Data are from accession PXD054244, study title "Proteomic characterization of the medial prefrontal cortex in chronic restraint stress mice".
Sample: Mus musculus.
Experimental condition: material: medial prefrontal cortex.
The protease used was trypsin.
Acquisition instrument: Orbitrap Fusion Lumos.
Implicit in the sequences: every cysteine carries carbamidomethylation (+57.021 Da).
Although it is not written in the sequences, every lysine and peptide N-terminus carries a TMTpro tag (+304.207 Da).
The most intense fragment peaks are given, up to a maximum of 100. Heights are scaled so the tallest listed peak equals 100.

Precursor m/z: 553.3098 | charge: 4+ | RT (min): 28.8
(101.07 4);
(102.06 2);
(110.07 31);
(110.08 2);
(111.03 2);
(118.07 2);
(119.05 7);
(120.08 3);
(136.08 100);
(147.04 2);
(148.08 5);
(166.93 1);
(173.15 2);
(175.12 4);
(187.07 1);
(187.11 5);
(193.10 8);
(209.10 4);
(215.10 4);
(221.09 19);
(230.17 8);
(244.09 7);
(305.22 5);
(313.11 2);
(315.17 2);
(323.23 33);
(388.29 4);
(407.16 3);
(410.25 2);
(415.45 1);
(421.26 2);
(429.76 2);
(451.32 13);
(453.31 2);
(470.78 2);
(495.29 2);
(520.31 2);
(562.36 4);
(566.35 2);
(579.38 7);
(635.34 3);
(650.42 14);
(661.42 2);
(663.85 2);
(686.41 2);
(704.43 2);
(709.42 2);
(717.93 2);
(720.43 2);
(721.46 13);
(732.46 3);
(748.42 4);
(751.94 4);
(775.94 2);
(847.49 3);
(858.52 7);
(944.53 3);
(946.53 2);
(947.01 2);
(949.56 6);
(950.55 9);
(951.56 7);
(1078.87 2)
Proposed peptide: YGADVDAGSIVHAAQK (0.90)
Elemental formula: C85[13C]14H158N22[15N]4O30 | Theoretical neutral mass: 2209.1988 Da | Explained intensity: 55% | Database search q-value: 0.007 | Organism: Mus musculus | Precursor neutral mass: 2209.210 Da | Order not shown by the fragments: Y1-V11
Labelled peaks: y1 451.32 | y2 579.38 | y3 650.42 | y4 721.46 | y5 858.52 | y5 2+ 429.76 | y2-NH3 562.36 | y4-NH3 704.43 | y6-NH3 2+ 470.78 | AD internal 187.07 | DV-CO internal 187.11 | HA internal 209.10 | DV internal 215.10 | GAD internal 244.09 | immonium Q 101.07 | immonium H 110.07 | immonium Y 136.08 | cleaved tag 305.22